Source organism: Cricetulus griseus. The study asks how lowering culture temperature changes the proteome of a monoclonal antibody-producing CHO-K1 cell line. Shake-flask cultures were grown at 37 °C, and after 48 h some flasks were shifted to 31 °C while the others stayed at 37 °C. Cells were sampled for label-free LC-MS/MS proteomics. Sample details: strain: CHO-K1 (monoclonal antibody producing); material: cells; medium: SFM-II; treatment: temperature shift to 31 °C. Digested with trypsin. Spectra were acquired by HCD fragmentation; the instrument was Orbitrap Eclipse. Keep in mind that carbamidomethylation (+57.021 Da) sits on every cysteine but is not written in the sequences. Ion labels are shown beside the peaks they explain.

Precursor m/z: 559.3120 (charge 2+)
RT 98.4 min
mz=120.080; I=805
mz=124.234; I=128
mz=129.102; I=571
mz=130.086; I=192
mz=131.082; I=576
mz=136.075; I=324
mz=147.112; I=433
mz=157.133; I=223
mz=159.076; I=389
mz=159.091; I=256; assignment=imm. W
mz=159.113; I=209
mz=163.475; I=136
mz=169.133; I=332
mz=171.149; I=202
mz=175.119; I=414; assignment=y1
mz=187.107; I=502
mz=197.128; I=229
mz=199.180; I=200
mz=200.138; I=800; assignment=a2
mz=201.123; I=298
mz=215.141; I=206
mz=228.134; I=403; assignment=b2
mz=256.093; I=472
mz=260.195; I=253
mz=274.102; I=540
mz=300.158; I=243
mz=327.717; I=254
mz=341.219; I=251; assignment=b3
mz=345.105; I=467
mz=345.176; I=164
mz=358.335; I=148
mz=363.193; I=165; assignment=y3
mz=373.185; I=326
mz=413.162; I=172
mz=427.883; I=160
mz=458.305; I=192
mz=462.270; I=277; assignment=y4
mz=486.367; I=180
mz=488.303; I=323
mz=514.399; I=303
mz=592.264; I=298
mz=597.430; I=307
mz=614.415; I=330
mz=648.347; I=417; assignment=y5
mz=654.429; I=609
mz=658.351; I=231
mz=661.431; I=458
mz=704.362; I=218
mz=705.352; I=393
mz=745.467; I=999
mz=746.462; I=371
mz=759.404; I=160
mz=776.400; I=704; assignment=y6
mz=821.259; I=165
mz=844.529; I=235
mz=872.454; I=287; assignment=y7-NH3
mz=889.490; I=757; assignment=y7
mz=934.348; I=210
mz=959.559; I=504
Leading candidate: NLLQWVTSR selected as M+1 (confidence 0.90) / SADVLRDTLK (confidence 0.10)
The fragments do not clearly separate these candidates.
Matched intensity: 23%; Cleavages seen: 6 of 8; Precursor neutral mass: 1116.609 Da (M+1 peak); Order taken from the database: N1-L2, T7-S8